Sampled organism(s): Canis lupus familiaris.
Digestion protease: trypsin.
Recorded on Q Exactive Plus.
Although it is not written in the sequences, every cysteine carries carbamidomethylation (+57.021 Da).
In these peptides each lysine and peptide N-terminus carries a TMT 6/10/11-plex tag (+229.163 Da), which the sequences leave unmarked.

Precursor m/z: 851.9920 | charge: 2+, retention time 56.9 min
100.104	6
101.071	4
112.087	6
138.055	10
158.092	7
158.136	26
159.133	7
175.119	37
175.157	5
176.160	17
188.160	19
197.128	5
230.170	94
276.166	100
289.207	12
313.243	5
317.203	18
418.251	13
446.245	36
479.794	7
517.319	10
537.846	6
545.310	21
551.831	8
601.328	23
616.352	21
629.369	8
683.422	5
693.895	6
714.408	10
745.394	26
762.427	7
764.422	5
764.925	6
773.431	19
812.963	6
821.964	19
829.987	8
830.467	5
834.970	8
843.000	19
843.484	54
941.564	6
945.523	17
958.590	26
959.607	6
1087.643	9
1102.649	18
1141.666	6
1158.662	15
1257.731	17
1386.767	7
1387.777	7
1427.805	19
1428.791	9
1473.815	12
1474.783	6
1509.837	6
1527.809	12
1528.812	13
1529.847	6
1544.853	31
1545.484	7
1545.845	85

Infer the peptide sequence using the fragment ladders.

The precursor ion (m/z 851.9920, charge 2+) has a neutral mass of 1701.969 Da.

For the y series, read from the C-terminus and start from water plus a proton (19.018):
y1 175.119: +156.101 = R
y2 276.166: +101.047 = T
y(n) 601.328: +325.162 = a gap, not read here
y(n) 958.590: +357.262 = K(+229.16)
y(n) 1087.643: +129.053 = E
y(n) 1158.662: +71.019 = A
y(n) 1257.731: +99.069 = V
y(n) 1386.767: +129.036 = E
What remains between the final y ion and the whole peptide (MH+)? 316.21 = S with the terminal +229.16

Here is the b series, read from the N-terminus and starting from a proton (1.007):
b1 317.203: +316.196 = S with the terminal +229.16
b2 446.245: +129.042 = E
b3 545.310: +99.065 = V
b4 616.352: +71.042 = A
b5 745.394: +129.042 = E
b6 1102.649: +357.255 = K(+229.16)
b(n) 1427.805: +325.156 = a gap, not read here
MH+ less water exceeds the last b ion by 257.16, corresponding to maybe R + T; order not shown

Sequence with mass gaps: SEVAEK[325.156 Da]TR.

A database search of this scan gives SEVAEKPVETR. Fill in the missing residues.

Gap 325.156 -> PVE (325.164)
Calculated mass 1701.967 Da; observed 1701.969 Da.

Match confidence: 99%
Labelled peaks: {"immonium R-17": 112.087, "y1-17": 158.092, "y1": 175.119, "internal-PV": 197.128, "whole tag": 230.170, "y2": 276.166, "a1": 289.207, "b1": 317.203, "a2": 418.251, "b2": 446.245, "y6^2+": 479.794, "a3": 517.319, "b3": 545.310, "b6^2+": 551.831, "y5": 601.328, "b4": 616.352, "y9^2+": 629.369, "y10^2+": 693.895, "b9^2+": 714.408, "b5": 745.394, "b10^2+": 764.925, "prec-18^2+": 843.000, "prec-17^2+": 843.484, "y6-17": 941.564, "y6": 958.590, "y7": 1087.643, "b6": 1102.649, "y8": 1158.662, "y9": 1257.731, "y10": 1386.767, "y10 iso1": 1387.777, "b9": 1427.805}